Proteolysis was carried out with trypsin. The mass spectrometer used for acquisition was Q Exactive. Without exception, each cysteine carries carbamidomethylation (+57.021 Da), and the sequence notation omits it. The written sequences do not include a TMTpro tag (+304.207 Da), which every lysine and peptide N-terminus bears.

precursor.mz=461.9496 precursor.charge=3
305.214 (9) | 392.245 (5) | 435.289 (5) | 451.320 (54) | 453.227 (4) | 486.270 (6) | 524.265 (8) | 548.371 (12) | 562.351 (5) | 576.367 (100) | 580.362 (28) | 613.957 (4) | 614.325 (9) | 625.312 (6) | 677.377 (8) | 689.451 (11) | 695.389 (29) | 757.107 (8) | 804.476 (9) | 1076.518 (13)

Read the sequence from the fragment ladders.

Precursor m/z 461.9496, charge 3+, neutral mass 1382.827 Da.

Starting from water plus a proton (19.018), the y series reads from the C-terminus:
y1 451.320: +432.302 = K(+304.21)
y2 580.362: +129.042 = E
y3 695.389: +115.027 = D
MH+ minus the last y ion: 688.45 = unidentified residues

b series, read from the N-terminus, beginning at a proton (1.007):
b1 392.245: +391.238 = S with the terminal +304.21
b3 576.367: +184.122 = perhaps A + L/I (order unknown)
b4 689.451: +113.084 = L/I
b5 804.476: +115.025 = D
Delta mass, final b ion to full peptide (MH+ minus water): 561.35 = perhaps E + K(+304.21) (order unknown)

These singly charged ions give only part of the sequence: S(184.122 Da)LDEK. L = Leu or Ile.

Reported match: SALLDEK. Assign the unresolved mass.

184.122: AL, 184.121 by calculation
Calculated mass 1382.827 Da; observed 1382.827 Da.

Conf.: very high
Matched peaks:
b3 576.37
y1 451.32
y3 695.39
y2 580.36
a3 548.37
b4 689.45
b5 804.48
intact tag 305.21
y3-H2O 677.38
b1 392.25
a2 435.29
y2-H2O 562.35